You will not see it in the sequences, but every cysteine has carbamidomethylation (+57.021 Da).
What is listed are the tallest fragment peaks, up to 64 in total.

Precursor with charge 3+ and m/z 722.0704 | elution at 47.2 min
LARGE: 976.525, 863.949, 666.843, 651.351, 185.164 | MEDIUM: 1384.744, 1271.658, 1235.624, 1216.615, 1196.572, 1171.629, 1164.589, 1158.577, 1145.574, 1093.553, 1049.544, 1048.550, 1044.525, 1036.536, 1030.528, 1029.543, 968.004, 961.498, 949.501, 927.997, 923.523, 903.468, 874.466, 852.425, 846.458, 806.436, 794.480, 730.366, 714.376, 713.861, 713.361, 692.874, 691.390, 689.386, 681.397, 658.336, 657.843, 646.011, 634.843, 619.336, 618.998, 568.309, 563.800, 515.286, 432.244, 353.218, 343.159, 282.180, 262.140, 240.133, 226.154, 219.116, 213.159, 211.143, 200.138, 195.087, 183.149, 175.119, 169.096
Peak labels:
y2 +DK: 262.140
y4 +GL: 432.244
y6 +PE: 658.336
y10: 1158.577
y11 +L: 1271.658
y12 +I: 1384.744
y12++: 692.874
y14++ +NI: 806.436
y15++ +D: 863.949
y16++ +K: 927.997
y16+++: 618.998
y17++ +P: 976.525
y17+++: 651.351
b2 +VI: 213.159
y17-NH3++: 968.004
b4-NH3++: 211.143
a2: 185.164
internal DNI: 343.159
internal PKDNI: 568.309
internal PKDNII: 681.397
y16+++ iso1: 619.336
Best match: VIPKDNIILESQRPEGLDK
Match probability: 0.99
Modified residues: none
Mass error: -0.3 ppm
Intensity explained: 48%
Cleavages seen: 10 of 18
Stretches of unproven order: V1-I2, N6-I7, E10-R13, P14-E15, G16-L17, D18-K19

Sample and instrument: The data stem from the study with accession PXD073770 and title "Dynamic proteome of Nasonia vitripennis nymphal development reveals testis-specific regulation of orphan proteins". Sample source (organism): Nasonia vitripennis. The digest was prepared with trypsin. The measurements were made on Q Exactive HF.